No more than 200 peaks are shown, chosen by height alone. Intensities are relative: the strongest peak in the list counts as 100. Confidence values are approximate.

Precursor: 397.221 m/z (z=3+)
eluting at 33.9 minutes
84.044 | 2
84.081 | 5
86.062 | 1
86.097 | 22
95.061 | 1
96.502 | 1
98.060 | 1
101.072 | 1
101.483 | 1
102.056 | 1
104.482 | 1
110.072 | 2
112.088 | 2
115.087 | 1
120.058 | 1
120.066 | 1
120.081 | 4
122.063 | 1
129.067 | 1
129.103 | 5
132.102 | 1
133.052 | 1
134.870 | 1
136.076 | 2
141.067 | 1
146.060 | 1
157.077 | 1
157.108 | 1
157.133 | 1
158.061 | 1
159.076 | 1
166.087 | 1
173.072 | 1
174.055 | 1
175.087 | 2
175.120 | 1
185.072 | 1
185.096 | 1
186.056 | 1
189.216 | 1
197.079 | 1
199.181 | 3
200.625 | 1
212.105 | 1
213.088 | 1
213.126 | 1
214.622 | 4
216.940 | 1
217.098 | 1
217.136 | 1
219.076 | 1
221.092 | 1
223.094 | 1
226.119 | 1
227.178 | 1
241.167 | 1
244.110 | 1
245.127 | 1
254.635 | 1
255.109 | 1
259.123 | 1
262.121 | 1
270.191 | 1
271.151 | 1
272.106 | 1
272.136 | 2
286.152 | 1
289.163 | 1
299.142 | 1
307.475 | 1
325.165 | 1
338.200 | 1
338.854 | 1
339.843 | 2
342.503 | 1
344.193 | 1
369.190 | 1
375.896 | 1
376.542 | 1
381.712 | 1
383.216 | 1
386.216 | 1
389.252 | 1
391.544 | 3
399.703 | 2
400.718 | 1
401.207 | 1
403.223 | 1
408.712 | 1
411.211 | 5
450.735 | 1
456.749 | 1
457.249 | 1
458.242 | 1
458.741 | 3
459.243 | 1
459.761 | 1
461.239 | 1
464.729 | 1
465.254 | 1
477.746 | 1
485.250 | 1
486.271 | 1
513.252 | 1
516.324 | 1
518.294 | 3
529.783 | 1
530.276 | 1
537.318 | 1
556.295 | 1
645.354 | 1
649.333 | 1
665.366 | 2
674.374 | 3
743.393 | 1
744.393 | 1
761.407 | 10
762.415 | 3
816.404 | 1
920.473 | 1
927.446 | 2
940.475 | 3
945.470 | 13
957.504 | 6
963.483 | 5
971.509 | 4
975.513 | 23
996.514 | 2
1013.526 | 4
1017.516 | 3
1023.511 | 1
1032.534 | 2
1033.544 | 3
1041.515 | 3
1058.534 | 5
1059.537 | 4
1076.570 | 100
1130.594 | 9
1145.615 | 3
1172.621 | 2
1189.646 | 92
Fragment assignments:
immonium E-H2O: 84.044
immonium L/I: 86.097
immonium E: 102.056
immonium R-NH3: 112.088
immonium F: 120.081
y1: 132.102
b3 2+: 214.622
b4-NH3 2+: 254.635
b2-NH3: 255.109
b2: 272.136
y6 2+: 381.712
y3: 389.252
p-NH3 3+: 391.544
b6 2+: 401.207
b3-NH3: 411.211
y7 2+: 459.761
y4: 518.294
b8 2+: 529.783
y5: 665.366
b7-NH3: 940.475
b7: 957.504
y8: 1033.544
p: 1189.646
Best match: RDRPFERTI
Estimated confidence: very high
Runners-up: none in contention
Molecular formula: C51H84N18O15 | Matched intensity: 37% | Source protein: Syntenin-1 (SDCBP, O00560) | Protein positions: 191-199

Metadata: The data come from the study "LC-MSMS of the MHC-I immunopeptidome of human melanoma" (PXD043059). The analysed material came from Homo sapiens. Recorded for this sample: extract: MHC class I immunoprecipitated peptides. Digestion: none; peptides measured without protease treatment. MS/MS acquired on orbitrap.